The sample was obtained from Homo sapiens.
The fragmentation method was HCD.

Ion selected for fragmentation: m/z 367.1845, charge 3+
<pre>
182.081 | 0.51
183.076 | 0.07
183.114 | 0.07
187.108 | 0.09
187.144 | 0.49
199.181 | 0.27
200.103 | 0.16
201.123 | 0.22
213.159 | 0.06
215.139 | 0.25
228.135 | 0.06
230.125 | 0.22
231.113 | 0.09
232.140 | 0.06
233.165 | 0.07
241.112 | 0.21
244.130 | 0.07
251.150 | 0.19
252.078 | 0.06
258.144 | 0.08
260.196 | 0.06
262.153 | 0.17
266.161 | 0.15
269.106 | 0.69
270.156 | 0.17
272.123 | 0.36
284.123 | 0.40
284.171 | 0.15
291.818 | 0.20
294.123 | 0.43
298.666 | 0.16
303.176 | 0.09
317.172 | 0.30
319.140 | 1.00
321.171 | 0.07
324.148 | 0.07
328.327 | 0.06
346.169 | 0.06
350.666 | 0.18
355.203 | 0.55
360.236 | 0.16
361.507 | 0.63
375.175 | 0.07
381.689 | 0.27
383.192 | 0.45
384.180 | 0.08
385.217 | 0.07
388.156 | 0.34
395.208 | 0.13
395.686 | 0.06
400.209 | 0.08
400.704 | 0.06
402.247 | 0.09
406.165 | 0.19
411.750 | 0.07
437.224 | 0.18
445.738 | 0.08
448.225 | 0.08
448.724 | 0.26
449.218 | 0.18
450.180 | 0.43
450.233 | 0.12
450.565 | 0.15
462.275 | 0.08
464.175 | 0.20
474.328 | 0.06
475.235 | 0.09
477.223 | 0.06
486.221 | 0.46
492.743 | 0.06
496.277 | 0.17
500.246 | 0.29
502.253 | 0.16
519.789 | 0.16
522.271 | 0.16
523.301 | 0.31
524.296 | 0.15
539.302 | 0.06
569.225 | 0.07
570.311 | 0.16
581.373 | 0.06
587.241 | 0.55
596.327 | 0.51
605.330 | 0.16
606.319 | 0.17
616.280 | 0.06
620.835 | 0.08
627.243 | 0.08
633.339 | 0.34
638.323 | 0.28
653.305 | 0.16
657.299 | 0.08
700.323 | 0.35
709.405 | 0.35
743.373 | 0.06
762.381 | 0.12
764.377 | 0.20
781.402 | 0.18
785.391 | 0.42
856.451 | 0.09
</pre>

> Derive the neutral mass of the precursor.
The calculation (m/z − 1.00728) × 3 returns 1098.532 Da.

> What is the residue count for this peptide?
9 residues.

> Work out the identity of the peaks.
y1 at 182.081; internal GDV at 272.123; b3-NH3 at 284.123; y4++ at 294.123; b6-NH3++ at 317.172; y2 at 319.140; y5++ at 350.666; parent-NH3+++ at 361.507; b4-NH3 at 383.192; internal HMH at 406.165; y3 at 450.180; y8-H2O++ at 477.223; y8++ at 486.221; b5-NH3 at 496.277; y4-H2O at 569.225; y4 at 587.241; b6-NH3 at 633.339; y5 at 700.323; b7-NH3 at 764.377; b7 at 781.402

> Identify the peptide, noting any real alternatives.
KGDVLHMHY - very high

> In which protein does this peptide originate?
Peptidyl-prolyl cis-trans isomerase FKBP2 (FKBP2, P26885), residues 48 to 56.

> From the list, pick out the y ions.
y1, y2, y3, y4, y5 and y8.

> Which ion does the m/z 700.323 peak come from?
m/z 700.323 is due to y5, that is, the last 5 residues (LHMHY), charge 1+.

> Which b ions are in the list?
b7.